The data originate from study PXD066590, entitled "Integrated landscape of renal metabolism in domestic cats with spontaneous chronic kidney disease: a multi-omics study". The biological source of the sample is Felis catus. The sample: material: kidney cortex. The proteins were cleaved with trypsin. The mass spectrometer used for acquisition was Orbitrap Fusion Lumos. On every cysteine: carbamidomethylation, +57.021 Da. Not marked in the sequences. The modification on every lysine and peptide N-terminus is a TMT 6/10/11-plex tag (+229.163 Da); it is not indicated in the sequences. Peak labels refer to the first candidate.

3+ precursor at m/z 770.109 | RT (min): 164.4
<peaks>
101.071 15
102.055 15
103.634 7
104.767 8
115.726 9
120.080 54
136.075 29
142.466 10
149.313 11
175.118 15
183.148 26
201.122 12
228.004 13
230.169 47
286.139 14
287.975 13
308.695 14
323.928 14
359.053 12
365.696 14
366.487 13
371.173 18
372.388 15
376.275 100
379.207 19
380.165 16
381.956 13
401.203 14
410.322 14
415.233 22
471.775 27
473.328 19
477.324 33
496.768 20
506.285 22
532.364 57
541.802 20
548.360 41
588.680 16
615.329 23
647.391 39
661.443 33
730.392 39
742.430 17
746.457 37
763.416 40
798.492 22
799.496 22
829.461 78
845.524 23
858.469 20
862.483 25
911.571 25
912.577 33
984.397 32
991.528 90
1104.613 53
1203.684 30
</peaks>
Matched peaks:
mz,ion
376.275,y1
829.461,b7
120.080,imm(F)
230.169,cleaved tag
548.360,y3
730.392,b6
661.443,y4
477.324,y2
102.055,imm(E)
401.203,internal ISAE
Proposed peptide: DGVSAAVISAELASFLATK (90%)
Calculated mass: 2307.3092 Da
Backbone bonds with an ion: 6 of 18
From protein: Phosphoglucomutase 2 (PGM2, A0ABI7YVM4)
Position in protein: 439-457
Species: Felis catus
Stretches of unproven order: D1-A6, I8-F15
Likely interfering peptide: LGFSEVELVQMVVDGVK, 3+, precursor 769.77. Ions: y3 532.364, y4 647.391, y5 746.457, b5 763.416, y6 845.524, b6 862.483, b7 991.528, b8 1104.613, b9 1203.684